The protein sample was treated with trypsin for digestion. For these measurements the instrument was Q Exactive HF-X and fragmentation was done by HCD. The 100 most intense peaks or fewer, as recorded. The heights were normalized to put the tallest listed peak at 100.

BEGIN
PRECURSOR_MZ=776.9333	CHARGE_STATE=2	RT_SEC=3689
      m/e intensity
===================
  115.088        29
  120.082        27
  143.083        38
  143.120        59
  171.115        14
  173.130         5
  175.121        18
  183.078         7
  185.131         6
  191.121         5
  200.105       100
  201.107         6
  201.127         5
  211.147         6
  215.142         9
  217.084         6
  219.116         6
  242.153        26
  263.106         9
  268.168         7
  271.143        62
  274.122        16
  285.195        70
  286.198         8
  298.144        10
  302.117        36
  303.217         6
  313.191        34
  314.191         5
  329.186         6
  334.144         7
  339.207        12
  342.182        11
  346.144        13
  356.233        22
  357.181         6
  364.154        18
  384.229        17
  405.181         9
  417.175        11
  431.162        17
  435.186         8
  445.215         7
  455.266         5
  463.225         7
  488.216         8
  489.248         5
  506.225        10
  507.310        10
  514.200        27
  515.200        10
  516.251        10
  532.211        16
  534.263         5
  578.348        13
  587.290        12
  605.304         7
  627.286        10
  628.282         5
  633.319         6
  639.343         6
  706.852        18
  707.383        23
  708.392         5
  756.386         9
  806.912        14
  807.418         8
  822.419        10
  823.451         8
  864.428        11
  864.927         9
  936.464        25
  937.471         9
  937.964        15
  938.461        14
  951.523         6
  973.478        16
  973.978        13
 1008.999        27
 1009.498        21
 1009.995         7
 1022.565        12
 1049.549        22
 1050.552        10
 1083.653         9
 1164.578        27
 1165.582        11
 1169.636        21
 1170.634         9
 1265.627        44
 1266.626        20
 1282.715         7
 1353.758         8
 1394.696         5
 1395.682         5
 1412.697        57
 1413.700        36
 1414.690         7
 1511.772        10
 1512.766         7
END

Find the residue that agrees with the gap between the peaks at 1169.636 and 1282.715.
The two peaks differ by 113.079; this matches leucine or isoleucine (L/I), residue mass 113.084.

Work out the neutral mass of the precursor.
By the relation M = (m/z − 1.00728) × 2, M is 1551.852 Da.

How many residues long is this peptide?
It has 14 residues.

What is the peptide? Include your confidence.
* AQAIFAQALYELSK	99%

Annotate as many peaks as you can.
* 639.343 = y5
* 951.523 = y8
* 1022.565 = y9
* 1169.636 = y10
* 1282.715 = y11
* 1353.758 = y12
* 200.105 = b2
* 271.143 = b3
* 384.229 = b4
* 183.078 = b2-NH3
* 356.233 = a4
* 313.191 = internal QAI
* 120.082 = Imm-F
* 201.107 = b2 13C
* 1170.634 = y10 13C

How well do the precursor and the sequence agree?
Calc. m/z 776.9221, error +14.4 ppm.

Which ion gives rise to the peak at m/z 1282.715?
The peak at m/z 1282.715 is y11: the last 11 residues (IFAQALYELSK), charge 1+.

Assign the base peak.
m/z 200.105 corresponds to b2, i.e. the first 2 residues (AQ), charge 1+.

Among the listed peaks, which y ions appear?
y5, y8, y9, y10, y11 and y12.